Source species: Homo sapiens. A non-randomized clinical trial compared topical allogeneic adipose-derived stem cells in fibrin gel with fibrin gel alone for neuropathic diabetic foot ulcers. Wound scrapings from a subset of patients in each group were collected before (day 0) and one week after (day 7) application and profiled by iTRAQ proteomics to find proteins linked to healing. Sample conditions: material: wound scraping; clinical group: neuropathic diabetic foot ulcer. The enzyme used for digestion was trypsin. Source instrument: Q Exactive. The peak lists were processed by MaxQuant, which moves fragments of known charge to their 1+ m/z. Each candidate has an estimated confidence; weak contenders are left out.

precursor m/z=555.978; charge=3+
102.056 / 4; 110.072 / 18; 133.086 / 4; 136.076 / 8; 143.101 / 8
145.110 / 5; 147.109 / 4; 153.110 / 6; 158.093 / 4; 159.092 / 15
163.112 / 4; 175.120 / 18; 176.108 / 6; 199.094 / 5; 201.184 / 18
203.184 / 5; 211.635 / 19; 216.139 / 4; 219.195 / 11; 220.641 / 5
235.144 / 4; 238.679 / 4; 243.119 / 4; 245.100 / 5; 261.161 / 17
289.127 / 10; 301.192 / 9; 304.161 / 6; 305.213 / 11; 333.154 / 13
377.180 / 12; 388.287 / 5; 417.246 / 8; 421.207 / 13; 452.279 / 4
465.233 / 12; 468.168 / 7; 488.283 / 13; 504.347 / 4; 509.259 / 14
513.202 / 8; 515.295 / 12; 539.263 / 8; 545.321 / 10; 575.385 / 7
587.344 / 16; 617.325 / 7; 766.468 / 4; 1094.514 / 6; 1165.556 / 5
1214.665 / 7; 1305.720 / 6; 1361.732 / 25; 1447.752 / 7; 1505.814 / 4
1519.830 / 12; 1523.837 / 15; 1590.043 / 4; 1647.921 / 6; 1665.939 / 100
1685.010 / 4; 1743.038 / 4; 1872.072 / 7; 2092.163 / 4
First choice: (+304.21)-FSANSARLPGVSR (0.45)
Precursor neutral mass: 1664.912 Da
Peak labels: 175.120: y1, 515.295: y5, 1214.665: y12, 452.279: b1, 1305.720: b10, 158.093: y1-NH3, 766.468: y7-H2O, 1665.939: precursor, 305.213: whole tag